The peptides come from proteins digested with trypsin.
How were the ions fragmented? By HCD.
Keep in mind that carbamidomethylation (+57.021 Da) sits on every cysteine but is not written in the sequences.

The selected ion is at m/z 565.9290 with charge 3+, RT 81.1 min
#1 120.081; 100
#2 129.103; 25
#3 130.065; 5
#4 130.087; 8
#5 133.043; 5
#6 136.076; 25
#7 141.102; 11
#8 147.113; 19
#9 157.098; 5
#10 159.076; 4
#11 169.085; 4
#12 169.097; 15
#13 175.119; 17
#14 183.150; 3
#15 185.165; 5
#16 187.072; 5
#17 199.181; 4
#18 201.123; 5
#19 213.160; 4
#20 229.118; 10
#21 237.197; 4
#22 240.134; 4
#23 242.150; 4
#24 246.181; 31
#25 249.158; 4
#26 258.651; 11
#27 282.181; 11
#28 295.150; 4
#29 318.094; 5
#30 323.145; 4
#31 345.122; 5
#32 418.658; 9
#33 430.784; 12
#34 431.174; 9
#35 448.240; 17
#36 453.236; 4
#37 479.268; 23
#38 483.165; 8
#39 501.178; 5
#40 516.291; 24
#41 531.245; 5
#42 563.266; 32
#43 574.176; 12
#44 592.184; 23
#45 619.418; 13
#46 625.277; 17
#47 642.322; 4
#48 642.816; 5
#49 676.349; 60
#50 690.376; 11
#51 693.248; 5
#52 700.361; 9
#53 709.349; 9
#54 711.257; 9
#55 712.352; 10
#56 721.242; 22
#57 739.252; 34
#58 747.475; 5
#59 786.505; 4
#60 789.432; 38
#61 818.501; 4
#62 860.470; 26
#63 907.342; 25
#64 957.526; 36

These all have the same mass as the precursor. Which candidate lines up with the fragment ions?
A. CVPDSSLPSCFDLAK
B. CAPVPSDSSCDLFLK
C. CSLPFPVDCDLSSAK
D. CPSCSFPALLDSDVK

Answer: D
Ion matches (b and y): 1 for A, 1 for B, 1 for C and 13 for D.

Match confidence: 0.99
Fragment ions: [(147.113, "y1"), (246.181, "y2"), (448.240, "y4"), (563.266, "y5"), (676.349, "y6"), (789.432, "y7"), (860.470, "y8"), (957.526, "y9"), (479.268, "y9^2+"), (345.122, "b3"), (592.184, "b5"), (739.252, "b6"), (907.342, "b8"), (129.103, "y1-H2O"), (130.087, "y1-NH3"), (574.176, "b5-H2O"), (721.242, "b6-H2O"), (133.043, "a1"), (711.257, "a6"), (141.102, "PA-CO internal"), (169.097, "PA internal"), (201.123, "LD-CO internal"), (229.118, "LD internal"), (282.181, "PAL internal"), (318.094, "DSD internal"), (431.174, "LDSD internal"), (120.081, "immonium F")]